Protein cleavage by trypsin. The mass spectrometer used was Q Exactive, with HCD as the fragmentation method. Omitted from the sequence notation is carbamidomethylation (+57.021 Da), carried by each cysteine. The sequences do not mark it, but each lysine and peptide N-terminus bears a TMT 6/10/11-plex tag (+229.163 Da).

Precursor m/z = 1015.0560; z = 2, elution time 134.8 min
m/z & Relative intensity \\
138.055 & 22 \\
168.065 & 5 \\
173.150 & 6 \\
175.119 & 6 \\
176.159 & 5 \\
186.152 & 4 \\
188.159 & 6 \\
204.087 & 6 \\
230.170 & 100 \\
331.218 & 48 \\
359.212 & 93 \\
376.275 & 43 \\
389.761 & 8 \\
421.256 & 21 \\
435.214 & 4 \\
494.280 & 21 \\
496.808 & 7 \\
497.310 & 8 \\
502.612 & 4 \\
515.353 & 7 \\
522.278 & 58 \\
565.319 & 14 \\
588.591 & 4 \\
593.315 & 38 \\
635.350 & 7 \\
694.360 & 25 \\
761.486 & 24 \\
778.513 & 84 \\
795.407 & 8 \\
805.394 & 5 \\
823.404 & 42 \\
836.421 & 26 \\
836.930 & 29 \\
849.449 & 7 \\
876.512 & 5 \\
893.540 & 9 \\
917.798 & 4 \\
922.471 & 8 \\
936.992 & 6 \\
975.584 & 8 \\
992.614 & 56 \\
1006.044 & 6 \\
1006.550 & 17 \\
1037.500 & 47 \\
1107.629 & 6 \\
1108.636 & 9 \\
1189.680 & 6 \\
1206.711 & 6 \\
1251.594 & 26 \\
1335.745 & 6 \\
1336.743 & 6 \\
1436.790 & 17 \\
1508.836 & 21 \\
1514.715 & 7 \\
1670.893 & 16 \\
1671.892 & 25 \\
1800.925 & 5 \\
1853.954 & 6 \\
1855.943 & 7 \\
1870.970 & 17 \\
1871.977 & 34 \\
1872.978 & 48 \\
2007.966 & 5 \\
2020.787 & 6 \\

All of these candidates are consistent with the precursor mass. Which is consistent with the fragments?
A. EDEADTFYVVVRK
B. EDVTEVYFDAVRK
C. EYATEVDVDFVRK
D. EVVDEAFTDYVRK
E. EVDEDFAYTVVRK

Answer: C

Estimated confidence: confident, 99%
Ions assigned: whole tag (230.170) | b1 (359.212) | y4 (778.513) | b2 (522.278) | y6 (992.614) | a1 (331.218) | b7 (1037.500) | y1 (376.275) | b5 (823.404) | b3 (593.315) | b9 (1251.594) | b4 (694.360) | y12 M+1 (1671.892) | y4-NH3 (761.486) | a2 (494.280) | y10 (1436.790) | y12 (1670.893) | a3 (565.319) | y5 (893.540) | a5 (795.407) | b6 (922.471) | y6(2+) M+1 (497.310) | y6-NH3 (975.584) | y2-NH3 (515.353) | y6(2+) (496.808) | y8 (1206.711) | y8-NH3 (1189.680) | y7 (1107.629) | precursor-H2O(2+) (1006.044) | y9 M+1 (1336.743) | y9 (1335.745) | y5-NH3 (876.512) | b5-H2O (805.394)